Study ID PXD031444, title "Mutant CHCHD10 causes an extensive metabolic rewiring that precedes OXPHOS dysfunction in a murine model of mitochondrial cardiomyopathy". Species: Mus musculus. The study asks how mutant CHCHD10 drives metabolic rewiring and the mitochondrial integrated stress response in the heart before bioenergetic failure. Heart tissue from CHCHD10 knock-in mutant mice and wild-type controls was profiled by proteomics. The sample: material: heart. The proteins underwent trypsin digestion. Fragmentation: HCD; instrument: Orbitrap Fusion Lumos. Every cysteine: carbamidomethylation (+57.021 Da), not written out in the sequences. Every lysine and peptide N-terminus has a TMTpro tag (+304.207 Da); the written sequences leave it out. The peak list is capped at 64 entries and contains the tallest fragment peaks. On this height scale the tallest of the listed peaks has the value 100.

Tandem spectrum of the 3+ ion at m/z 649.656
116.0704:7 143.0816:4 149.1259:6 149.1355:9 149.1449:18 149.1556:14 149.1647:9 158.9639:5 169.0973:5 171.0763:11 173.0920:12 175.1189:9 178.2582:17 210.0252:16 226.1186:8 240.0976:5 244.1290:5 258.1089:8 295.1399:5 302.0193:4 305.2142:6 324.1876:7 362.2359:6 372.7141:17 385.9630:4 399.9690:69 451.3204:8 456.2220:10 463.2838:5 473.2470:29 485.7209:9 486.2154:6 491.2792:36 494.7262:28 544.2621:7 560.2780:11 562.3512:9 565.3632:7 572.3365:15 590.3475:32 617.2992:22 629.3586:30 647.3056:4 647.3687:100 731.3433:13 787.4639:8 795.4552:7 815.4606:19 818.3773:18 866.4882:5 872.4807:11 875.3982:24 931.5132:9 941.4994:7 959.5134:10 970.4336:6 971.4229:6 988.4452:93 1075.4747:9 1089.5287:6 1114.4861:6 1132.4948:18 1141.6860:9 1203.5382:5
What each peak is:
175.1189,y1+
473.2470,y4+
560.2780,y5+
617.2992,y6+
731.3433,y7+
818.3773,y8+
875.3982,y9+
988.4452,y10+
494.7262,y10++
1075.4747,y11+
1132.4948,y12+
1203.5382,y13+
362.2359,b1+
491.2792,b2+
590.3475,b3+
647.3687,b4+
815.4606,b6+
872.4807,b7+
959.5134,b8+
456.2220,y4-NH3+
970.4336,y10-H2O+
971.4229,y10-NH3+
485.7209,y10-H2O++
486.2154,y10-NH3++
1114.4861,y12-H2O+
572.3365,b3-H2O+
629.3586,b4-H2O+
941.4994,b8-H2O+
463.2838,a2+
562.3512,a3+
787.4639,a6+
931.5132,a8+
143.0816,int(P(+15.99)G-CO)
169.0973,int(PA)
171.0763,int(P(+15.99)G)
226.1186,int(GPA)
240.0976,int(GSP(+15.99)-H2O)
258.1089,int(GSP(+15.99))
305.2142,tag ion
Top candidate: GEVGPAGSP(+15.99)GSNGSP(+15.99)GQR 0.75
Measured neutral mass: 1945.946 Da